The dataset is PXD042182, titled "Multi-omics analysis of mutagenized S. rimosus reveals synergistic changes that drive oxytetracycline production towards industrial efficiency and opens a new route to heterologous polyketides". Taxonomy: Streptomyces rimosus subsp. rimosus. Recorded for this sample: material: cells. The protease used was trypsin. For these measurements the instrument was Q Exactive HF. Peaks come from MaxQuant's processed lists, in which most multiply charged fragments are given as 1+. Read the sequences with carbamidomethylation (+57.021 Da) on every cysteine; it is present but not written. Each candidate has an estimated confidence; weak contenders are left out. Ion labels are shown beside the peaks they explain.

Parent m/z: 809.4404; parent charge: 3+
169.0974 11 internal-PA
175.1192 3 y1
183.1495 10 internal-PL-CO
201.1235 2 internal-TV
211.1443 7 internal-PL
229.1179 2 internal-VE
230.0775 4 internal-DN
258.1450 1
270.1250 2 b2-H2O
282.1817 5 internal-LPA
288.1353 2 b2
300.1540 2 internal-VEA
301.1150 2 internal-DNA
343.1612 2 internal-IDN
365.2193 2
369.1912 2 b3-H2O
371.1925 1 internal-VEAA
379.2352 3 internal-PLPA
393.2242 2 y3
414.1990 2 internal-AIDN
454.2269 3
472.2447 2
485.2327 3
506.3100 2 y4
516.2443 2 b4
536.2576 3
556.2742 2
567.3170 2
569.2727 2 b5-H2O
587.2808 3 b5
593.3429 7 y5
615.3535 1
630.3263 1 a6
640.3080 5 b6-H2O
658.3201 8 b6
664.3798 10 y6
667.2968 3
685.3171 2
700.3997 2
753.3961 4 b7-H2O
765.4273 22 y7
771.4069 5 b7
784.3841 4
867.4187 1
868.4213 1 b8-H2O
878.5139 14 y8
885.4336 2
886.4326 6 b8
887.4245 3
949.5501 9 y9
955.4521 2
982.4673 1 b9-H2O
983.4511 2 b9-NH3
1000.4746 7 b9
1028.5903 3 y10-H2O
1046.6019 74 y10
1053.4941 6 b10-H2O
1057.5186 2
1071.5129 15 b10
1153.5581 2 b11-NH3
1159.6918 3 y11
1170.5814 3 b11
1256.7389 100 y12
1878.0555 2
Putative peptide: WTVEAAIDNAVPLPAITASLFAR
Match confidence: 99%
Not ruled out: none
PTMs: none
Theoretical neutral mass: 2425.3005 Da
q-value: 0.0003
From protein: 6-phosphogluconate dehydrogenase, decarboxylating (gnd, A0ABY3Z2N1)
Location: 240-262
Taxon: Streptomyces rimosus